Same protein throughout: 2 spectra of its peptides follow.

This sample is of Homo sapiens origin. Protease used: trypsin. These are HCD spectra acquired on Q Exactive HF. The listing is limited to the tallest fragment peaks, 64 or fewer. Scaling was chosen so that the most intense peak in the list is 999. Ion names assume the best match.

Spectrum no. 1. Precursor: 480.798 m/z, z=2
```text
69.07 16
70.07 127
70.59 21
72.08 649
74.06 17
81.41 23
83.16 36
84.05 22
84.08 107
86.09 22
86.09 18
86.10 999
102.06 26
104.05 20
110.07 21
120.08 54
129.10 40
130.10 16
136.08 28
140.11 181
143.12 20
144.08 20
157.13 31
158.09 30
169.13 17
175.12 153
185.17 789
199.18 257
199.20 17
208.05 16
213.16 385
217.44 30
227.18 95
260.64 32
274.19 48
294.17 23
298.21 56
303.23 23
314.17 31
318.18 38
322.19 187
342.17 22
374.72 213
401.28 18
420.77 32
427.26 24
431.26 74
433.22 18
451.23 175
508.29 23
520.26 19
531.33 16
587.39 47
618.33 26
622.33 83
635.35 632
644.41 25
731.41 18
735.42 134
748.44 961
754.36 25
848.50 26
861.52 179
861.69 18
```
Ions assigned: 175.12 -> y1+, 322.19 -> y2+, 451.23 -> y3+, 635.35 -> y4+, 318.18 -> y4++, 748.44 -> y5+, 374.72 -> y5++, 861.52 -> y6+, 431.26 -> y6++, 213.16 -> b2+, 158.09 -> y1-NH3+, 433.22 -> y3-H2O+, 618.33 -> y4-NH3+, 731.41 -> y5-NH3+, 185.17 -> a2+, 199.18 -> internal LI-CO, 227.18 -> internal LI, 298.21 -> internal IK[Propionyl], 314.17 -> internal K[Propionyl]E, 427.26 -> internal IK[Propionyl]E, 72.08 -> immonium V, 84.05 -> immonium E-H2O, 86.10 -> immonium L/I, 102.06 -> immonium E, 120.08 -> immonium F
Top candidate: VLIK[Propionyl]EFR
Confidence: 90%

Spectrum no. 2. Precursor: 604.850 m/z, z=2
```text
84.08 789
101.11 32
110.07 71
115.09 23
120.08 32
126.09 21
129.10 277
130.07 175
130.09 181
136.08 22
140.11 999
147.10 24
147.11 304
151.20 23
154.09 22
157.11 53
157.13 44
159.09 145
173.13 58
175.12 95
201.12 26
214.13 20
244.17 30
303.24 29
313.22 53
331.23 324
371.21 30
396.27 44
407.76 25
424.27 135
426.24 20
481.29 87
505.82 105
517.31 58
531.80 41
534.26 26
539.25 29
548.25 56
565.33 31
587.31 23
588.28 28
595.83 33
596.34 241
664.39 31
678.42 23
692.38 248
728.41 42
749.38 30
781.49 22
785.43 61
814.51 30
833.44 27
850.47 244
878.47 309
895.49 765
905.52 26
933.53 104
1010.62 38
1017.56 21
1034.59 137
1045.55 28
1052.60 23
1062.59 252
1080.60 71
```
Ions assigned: 147.11 -> y1+, 331.23 -> y2+, 517.31 -> y3+, 728.41 -> y5+, 785.43 -> y6+, 1052.60 -> y9+, 214.13 -> b2+, 424.27 -> b4+, 481.29 -> b5+, 692.38 -> b7+, 878.47 -> b8+, 1062.59 -> b9+, 531.80 -> b9++, 129.10 -> y1-H2O+, 130.09 -> y1-NH3+, 313.22 -> y2-H2O+, 1045.55 -> b9-NH3+, 396.27 -> a4+, 664.39 -> a7+, 850.47 -> a8+, 1034.59 -> a9+, 596.34 -> prec-NH3++, 84.08 -> immonium K-NH3, 101.11 -> immonium K, 159.09 -> immonium W
Top candidate: RGPLGPNWK[Propionyl]K
Confidence: 90%

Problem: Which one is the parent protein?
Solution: Phosphatidylinositol transfer protein beta isoform (PITPNB, P48739).

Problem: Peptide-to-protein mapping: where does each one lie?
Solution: VLIKEFR (2-8), RGPLGPNWKK (170-179).

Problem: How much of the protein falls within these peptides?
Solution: Coverage: 17 of 271 residues, 6%.